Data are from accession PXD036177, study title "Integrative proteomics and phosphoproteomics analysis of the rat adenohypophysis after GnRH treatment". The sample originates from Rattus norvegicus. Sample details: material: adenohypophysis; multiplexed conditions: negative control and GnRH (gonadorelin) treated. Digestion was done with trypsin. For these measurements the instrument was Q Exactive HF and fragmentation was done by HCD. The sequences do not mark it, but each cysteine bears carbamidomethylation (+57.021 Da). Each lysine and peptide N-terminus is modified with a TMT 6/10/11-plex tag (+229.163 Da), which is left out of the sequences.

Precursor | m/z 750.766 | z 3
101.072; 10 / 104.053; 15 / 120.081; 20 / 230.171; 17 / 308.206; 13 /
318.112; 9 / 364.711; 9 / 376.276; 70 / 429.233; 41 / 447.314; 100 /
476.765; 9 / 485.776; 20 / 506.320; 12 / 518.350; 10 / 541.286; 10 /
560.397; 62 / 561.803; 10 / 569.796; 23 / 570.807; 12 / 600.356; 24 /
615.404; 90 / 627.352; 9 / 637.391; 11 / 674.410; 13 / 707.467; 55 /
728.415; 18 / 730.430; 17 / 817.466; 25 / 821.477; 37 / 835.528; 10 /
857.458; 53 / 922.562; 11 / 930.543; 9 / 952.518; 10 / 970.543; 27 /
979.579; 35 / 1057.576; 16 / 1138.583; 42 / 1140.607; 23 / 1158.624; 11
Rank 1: ELQQELSTLGSQFLAK
P(correct): 99%
Calculated monoisotopic mass: 2249.2673 Da
Matched intensity: 55%
Bonds covered: 13 of 15
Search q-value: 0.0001
Protein match: Alpha hemoglobin stabilizing protein (Ahsp, F7F635)
Taxon: Rattus norvegicus
Measured neutral mass: 2249.276 Da
Order taken from the database: E1-Q3
Fragment assignments: 376.276 is y(1) +K, 447.314 is y(2) +A, 560.397 is y(3) +L, 707.467 is y(4) +F, 835.528 is y(5) +Q, 922.562 is y(6) +S, 979.579 is y(7) +G, 600.356 is b(3) +ELQ, 728.415 is b(4) +Q, 857.458 is b(5) +E, 970.543 is b(6) +L, 1057.576 is b(7) +S, 1158.624 is b(8) +T, 1140.607 is b(8)-18, 101.072 is imm. Q, 120.081 is imm. F, 230.171 is tag ion
Apparently also in the isolation window: LYPAFMEGIALSDPAAK, charge 3, m/z 751.42; its peaks: 506.320 is b(2), 518.350 is y(3), 615.404 is y(4), 674.410 is b(4), 730.430 is y(5), 817.466 is y(6), 821.477 is b(5), 930.543 is y(7), 952.518 is b(6), 1138.583 is b(8)